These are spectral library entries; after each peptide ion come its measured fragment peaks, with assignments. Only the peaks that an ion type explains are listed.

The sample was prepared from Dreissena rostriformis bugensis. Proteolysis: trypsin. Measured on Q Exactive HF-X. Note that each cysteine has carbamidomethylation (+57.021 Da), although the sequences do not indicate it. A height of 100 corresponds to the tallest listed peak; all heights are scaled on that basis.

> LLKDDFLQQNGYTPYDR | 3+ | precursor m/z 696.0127
101.071 33 imm. Q
120.081 38 imm. F
136.076 49 imm. Y
175.121 47 y(1)
199.181 27 a(2)
242.150 10 internal LQ
275.634 18 y(4)(2+)
378.129 18 internal DDF
453.208 9 y(3)
491.214 10 internal DDFL
506.227 8 internal KDDF
533.236 18 y(4)-17
550.261 100 y(4)
585.319 8 b(5)
651.308 52 y(5)
704.394 8 a(6)
732.391 38 b(6)
814.371 21 y(6)
845.470 19 b(7)
871.394 55 y(7)
968.410 14 y(8)-17
985.436 43 y(8)
1096.474 18 y(9)-17
1113.493 19 y(9)
Conf.: 0.99